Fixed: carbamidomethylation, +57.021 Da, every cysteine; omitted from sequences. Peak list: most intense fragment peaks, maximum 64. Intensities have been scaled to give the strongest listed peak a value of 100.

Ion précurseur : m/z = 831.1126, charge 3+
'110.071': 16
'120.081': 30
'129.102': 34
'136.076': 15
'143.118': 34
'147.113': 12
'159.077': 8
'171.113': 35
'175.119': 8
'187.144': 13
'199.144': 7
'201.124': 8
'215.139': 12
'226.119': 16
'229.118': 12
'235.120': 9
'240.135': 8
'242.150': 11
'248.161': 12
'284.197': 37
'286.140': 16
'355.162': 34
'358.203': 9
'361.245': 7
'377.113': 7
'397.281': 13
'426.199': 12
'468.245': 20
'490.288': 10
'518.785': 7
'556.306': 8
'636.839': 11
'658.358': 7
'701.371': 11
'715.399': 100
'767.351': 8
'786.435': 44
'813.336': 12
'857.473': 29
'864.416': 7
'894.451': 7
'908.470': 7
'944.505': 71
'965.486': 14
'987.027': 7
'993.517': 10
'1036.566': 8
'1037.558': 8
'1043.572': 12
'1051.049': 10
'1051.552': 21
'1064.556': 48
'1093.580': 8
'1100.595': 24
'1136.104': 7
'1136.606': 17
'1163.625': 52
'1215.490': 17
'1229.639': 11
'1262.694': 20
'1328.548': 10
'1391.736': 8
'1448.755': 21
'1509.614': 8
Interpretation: AVLLMAGDHGVVVEGVSAAPQEITK
Chance of being right: 99%
Chemical formula: C109H183N29O35S
Monoisotopic mass: 2490.3152 Da
Mass error: +0.3 ppm
Share of listed intensity explained: 75%
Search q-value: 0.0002
From protein: Nicotinate-nucleotide--dimethylbenzimidazole phosphoribosyltransferase (cobT, A0A857DIK5)
Residues: 82-106
Organism: Dehalobacter restrictus
Order not shown by the fragments: A1-V2, M5-H9, P20-Q21
Matched peaks: 147.113 y_1 +K, 248.161 y_2 +T, 361.245 y_3 +I, 490.288 y_4 +E, 715.399 y_6 +PQ, 358.203 y_6 2+, 786.435 y_7 +A, 857.473 y_8 +A, 944.505 y_9 +S, 1043.572 y_10 +V, 1100.595 y_11 +G, 1229.639 y_12 +E, 171.113 b_2 +AV, 284.197 b_3 +L, 397.281 b_4 +L, 908.470 b_9, 965.486 b_10 +G, 1064.556 b_11 +V, 1163.625 b_12 +V, 1262.694 b_13 +V, 1391.736 b_14 +E, 1448.755 b_15 +G, 129.102 y_1-H2O, 143.118 a_2, 1036.566 a_11, 159.077 internal-SA, 187.144 internal-IT-CO, 199.144 internal-VV, 201.124 internal-VE-CO, 215.139 internal-IT, 226.119 internal-PQ, 229.118 internal-VE, 240.135 internal-AAP, 286.140 internal-VEG, 355.162 internal-PQE, 426.199 internal-APQE, 468.245 internal-PQEI, 110.071 imm. H

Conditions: The proteins were cleaved with trypsin. The fragmentation method was HCD, and the measurements were made on Orbitrap Exploris 480.